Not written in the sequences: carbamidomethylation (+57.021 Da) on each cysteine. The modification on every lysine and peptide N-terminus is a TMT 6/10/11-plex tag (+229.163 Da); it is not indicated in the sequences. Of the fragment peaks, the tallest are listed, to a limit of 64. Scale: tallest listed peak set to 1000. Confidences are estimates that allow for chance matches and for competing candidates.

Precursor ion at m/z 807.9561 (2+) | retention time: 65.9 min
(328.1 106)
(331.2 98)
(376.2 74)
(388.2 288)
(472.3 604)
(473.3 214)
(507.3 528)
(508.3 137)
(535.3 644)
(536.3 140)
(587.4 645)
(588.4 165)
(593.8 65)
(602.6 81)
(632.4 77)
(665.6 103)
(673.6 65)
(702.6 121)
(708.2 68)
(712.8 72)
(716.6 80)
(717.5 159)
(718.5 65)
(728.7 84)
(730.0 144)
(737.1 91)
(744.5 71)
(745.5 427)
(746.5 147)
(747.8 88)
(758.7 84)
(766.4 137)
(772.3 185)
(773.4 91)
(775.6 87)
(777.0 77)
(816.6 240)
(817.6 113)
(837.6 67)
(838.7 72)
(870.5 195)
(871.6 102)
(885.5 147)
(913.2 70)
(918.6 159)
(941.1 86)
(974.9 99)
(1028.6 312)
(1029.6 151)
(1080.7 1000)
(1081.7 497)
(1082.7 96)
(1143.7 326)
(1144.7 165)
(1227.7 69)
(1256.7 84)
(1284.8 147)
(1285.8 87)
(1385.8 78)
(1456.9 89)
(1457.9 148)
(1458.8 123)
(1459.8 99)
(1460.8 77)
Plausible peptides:
* TGFPIAPDDLIAR	confident, 99%
Formula: C71[13C]4H120N17[15N]O21 | Matched intensity: 68% | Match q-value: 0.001 | Source protein: Uncharacterized protein (PCAL00307_LOCUS1383, A0A7S3ZKE1) | Protein positions: 54-66 | Neutral mass: 1613.898 Da | Order taken from the database: P7-D8, I11-R13
Marked peaks: b1 = 331.2; b2 = 388.2; y4 = 472.3; y4 M+1 = 473.3; a3 = 507.3; b3 = 535.3; b3 M+1 = 536.3; y5 = 587.4; y5 M+1 = 588.4; b4 = 632.4; a5 = 717.5; b5 = 745.5; b5 M+1 = 746.5; b6 = 816.6; b6 M+1 = 817.6; y8 = 870.5; y8 M+1 = 871.6; b8 = 1028.6; b8 M+1 = 1029.6; y10 = 1080.7; y10 M+1 = 1081.7; b9 = 1143.7; b9 M+1 = 1144.7; y11 = 1227.7; b10 = 1256.7; y12 = 1284.8; y12 M+1 = 1285.8

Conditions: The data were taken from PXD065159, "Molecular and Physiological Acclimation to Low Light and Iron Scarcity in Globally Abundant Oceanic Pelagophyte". Sampled organism(s): Pelagomonas calceolata. Sample conditions: strain: CCMP1756; material: cells; medium: Aquil synthetic seawater; mixed conditions: iron replete, deplete and resupply at high and low light, day and night, plus pooled reference; fraction: 10. The enzyme used for digestion was trypsin. Instrument: LTQ Orbitrap Velos; fragmentation: CID. Expect fragment mass errors of up to 0.5 m/z.